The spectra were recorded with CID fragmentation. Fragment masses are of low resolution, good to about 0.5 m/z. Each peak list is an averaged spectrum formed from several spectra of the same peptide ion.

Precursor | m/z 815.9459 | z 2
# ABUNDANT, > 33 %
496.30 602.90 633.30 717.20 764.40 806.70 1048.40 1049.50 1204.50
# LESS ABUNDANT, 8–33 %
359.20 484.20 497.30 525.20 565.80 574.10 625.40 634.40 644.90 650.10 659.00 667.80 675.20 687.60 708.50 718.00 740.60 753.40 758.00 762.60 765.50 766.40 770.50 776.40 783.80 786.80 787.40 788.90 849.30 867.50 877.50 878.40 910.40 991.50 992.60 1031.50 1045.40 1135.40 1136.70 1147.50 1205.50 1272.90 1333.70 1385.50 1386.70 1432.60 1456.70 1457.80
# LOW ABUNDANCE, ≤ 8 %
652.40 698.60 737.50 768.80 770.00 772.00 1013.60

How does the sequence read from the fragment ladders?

Given a precursor m/z of 815.9459 and a charge of 2+, the neutral mass equals 1629.877 Da.

y ladder as read from the C-terminus, with water plus a proton (19.018) as the base:
y 359.20: +340.18 = an unassigned stretch
y 496.30: +137.10 = H
y 633.30: +137.00 = H
y 764.40: +131.10 = M
y 877.50: +113.10 = L/I
y 991.50: +114.00 = N
y 1048.40: +56.90 = G
y 1147.50: +99.10 = V
y 1204.50: +57.00 = G
y 1333.70: +129.20 = E
y 1432.60: +98.90 = V
Beyond the last y ion, up to the whole peptide (MH+): 198.28 = a gap that fits P + T, or V + V (order open)

Here is the b series, read from the N-terminus and starting from a proton (1.007):
b 484.20: +483.19 = an unassigned stretch
b 867.50: +383.30 = an unassigned stretch
b 1135.40: +267.90 = a gap that fits H + M (order open)
b 1385.50: +250.10 = a gap that fits C + F, or C + M(+15.99), or H + L/I, or S + Y (order open)
b 1456.70: +71.20 = A
Delta (MH+ - H2O - last b): 156.17 = R

b 1385.50 plus y 359.20 differs from the neutral mass plus two protons by 112.81 = L/I

So far the sequence reads {198.28}VEGVGNLMHHLAR, with masses in place of the unread parts. L = Leu or Ile.

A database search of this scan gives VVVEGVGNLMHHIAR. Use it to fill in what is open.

- VV: calculated 198.137, observed 198.28
Peptide mass: 1629.877 Da (calculated).

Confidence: 99%
Assignments:
  359.20 y3
  484.20 b5
  496.30 y4
  497.30 y4 isotope
  602.90 y11++
  633.30 y5
  634.40 y5 isotope
  717.20 y13++
  737.50 b8-NH3
  764.40 y6
  765.50 y6 isotope
  806.70 prec-H2O++
  849.30 b9-H2O
  867.50 b9
  877.50 y7
  878.40 y7 isotope
  991.50 y8
  992.60 y8 isotope
  1031.50 y9-NH3
  1048.40 y9
  1049.50 y9 isotope
  1135.40 b11
  1147.50 y10
  1204.50 y11
  1205.50 y11 isotope
  1333.70 y12
  1385.50 b13
  1386.70 b13 isotope
  1432.60 y13
  1456.70 b14
  1457.80 b14 isotope